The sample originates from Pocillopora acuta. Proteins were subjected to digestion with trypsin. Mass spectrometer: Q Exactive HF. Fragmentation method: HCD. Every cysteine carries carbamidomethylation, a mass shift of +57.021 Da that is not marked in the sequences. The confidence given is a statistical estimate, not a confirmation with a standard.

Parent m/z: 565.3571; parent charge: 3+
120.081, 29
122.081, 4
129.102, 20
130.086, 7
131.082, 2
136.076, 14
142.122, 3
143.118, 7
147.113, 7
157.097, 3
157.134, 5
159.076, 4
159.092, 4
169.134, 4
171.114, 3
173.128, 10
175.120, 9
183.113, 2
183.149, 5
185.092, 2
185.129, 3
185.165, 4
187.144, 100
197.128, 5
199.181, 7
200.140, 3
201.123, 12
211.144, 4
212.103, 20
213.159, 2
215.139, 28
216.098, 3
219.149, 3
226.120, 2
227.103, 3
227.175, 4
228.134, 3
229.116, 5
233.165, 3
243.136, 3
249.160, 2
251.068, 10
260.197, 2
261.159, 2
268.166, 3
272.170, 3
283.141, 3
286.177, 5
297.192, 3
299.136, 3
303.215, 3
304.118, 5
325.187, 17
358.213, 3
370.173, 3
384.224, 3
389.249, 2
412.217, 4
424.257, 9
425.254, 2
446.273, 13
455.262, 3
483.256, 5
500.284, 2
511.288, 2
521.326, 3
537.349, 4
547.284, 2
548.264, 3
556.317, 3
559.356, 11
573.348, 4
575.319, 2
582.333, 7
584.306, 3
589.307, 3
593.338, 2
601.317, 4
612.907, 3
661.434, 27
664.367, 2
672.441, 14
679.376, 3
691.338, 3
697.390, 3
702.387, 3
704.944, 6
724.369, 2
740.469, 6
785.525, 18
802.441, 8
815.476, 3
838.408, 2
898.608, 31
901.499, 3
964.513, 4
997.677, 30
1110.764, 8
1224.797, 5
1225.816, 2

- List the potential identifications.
  TLASPNIVIILIGNKK - very strong

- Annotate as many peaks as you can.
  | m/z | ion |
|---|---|
| 147.113 | y1 |
| 389.249 | y3 |
| 446.273 | y4 |
| 559.356 | y5 |
| 672.441 | y6 |
| 785.525 | y7 |
| 898.608 | y8 |
| 997.677 | y9 |
| 1110.764 | y10 |
| 1224.797 | y11 |
| 612.907 | y11²⁺ |
| 661.434 | y12²⁺ |
| 704.944 | y13²⁺ |
| 740.469 | y14²⁺ |
| 215.139 | b2 |
| 286.177 | b3 |
| 584.306 | b6 |
| 697.390 | b7 |
| 129.102 | y1-H2O |
| 130.086 | y1-NH3 |
| 197.128 | b2-H2O |
| 268.166 | b3-H2O |
| 679.376 | b7-H2O |
| 187.144 | a2 |
| 131.082 | int(AS-CO) |
| 143.118 | int(IG-CO) |
| 157.097 | int(SP-CO) |
| 157.134 | int(LA-CO) |
| 159.076 | int(AS) |
| 171.114 | int(IG) |
| 185.092 | int(SP) |
| 185.129 | int(LA) |
| 185.165 | int(IV-CO) |
| 199.181 | int(II-CO) |
| 200.140 | int(NI-CO) |
| 212.103 | int(PN) |
| 213.159 | int(IV) |
| 227.175 | int(II) |
| 228.134 | int(NI) |
| 299.136 | int(SPN) |
| 325.187 | int(PNI) |
| 370.173 | int(ASPN) |
| 412.217 | int(SPNI) |
| 424.257 | int(PNIV) |

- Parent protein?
  Ras-related protein Rab-4B (pdam_00018065, A0A3M6USV6, Pocillopora damicornis), residues 134 to 149; it is shared, with other genes numbering 1.